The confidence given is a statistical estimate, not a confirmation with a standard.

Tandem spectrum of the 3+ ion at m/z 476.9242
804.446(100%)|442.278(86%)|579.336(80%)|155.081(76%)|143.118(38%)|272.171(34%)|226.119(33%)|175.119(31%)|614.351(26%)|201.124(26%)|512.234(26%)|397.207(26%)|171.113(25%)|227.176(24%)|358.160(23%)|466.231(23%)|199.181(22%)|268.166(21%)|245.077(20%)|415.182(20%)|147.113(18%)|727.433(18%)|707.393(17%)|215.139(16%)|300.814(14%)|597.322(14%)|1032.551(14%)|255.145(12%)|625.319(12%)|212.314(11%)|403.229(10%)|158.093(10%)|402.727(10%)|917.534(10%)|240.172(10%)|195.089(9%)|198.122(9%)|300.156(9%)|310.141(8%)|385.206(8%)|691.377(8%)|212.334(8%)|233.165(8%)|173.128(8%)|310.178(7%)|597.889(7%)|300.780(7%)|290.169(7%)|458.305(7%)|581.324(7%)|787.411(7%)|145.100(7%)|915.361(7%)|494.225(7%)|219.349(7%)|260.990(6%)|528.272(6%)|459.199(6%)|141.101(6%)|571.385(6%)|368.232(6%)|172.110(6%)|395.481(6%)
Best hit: PGLEDLPQHGLPR - 99%
PTMs: none
Molecular formula: C63H101N19O19
Calculated mass: 1427.7521 Da
Matched intensity: 69%
Cleavages seen: 10 of 12
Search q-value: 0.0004
Source protein: Fatty acid synthase (Fasn, P12785)
Residues: 1163-1175
Taxon: Rattus norvegicus
Precursor neutral mass: 1427.751 Da
Matched peaks: [(143.118, "internal GL-CO"), (155.081, "b_2"), (158.093, "y_1-NH3"), (171.113, "internal GL"), (175.119, "y_1"), (195.089, "internal HG"), (198.122, "internal PQ-CO"), (226.119, "internal PQ"), (240.172, "a_3"), (245.077, "internal ED"), (255.145, "y_2-NH3"), (268.166, "b_3"), (272.171, "y_2"), (290.169, "y_5²⁺"), (300.156, "internal GLE"), (358.160, "internal LED"), (368.232, "y_3-NH3"), (397.207, "b_4"), (402.727, "y_7²⁺"), (415.182, "internal GLED"), (442.278, "y_4"), (494.225, "b_5-H2O"), (512.234, "b_5"), (579.336, "y_5"), (597.322, "a_6"), (625.319, "b_6"), (707.393, "y_6"), (804.446, "y_7"), (917.534, "y_8"), (1032.551, "y_9")]

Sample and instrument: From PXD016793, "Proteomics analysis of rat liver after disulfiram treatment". The sample material stems from Rattus norvegicus. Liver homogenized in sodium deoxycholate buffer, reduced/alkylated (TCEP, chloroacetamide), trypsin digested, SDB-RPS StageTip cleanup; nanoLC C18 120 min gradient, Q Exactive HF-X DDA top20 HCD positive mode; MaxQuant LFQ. Recorded for this sample: strain: Sprague-Dawley; material: liver; treatment: none (standard diet alone); dose: 0 mg/kg body weight; medium: standard diet; time: 12 weeks. The peptides result from digestion with trypsin. The fragments were produced by HCD.